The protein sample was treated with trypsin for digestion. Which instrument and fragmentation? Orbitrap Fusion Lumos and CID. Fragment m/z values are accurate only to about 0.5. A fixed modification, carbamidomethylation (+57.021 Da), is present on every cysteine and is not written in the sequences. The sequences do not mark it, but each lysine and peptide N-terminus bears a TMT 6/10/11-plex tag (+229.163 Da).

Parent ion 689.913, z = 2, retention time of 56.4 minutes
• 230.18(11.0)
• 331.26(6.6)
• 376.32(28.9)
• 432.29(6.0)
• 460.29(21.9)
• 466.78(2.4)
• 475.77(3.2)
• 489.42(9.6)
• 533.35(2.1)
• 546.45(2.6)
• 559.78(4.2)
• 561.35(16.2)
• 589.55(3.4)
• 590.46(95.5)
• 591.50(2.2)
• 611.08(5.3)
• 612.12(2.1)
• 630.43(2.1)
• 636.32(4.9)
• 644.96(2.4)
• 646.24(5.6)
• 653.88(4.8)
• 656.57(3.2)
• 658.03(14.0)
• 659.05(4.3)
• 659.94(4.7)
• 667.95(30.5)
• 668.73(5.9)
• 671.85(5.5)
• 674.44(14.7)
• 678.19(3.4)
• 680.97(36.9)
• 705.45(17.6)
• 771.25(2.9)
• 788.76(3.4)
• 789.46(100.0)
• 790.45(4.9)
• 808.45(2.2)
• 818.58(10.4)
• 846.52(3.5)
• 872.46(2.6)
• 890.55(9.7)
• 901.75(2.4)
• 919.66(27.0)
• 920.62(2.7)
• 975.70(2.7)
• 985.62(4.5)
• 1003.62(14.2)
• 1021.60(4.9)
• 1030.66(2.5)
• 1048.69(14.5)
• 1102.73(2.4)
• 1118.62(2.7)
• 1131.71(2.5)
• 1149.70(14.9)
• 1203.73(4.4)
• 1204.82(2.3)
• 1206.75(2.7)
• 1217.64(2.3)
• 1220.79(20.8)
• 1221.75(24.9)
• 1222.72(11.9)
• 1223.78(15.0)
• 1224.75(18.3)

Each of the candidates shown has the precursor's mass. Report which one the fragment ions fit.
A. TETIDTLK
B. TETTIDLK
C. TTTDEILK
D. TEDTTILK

A, TETIDTLK. How many b and y ions match? 14 for A, 10 for B, 9 for C and 8 for D.

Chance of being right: 0.99
Fragment annotation: 789.46 is b5 | 590.46 is y3 | 680.97 is parent-H2O^2 | 376.32 is y1 | 919.66 is y6 | 460.29 is b2 | 705.45 is y4 | 561.35 is b3 | 674.44 is b4 | 1048.69 is y7 | 1003.62 is b7 | 818.58 is y5 | 890.55 is b6 | 489.42 is y2 | 331.26 is b1 | 432.29 is a2 | 790.45 is b5 isotope | 985.62 is b7-H2O | 656.57 is b4-H2O | 975.70 is a7 | 920.62 is y6 isotope | 872.46 is b6-H2O | 1030.66 is y7-H2O | 591.50 is y3 isotope | 533.35 is a3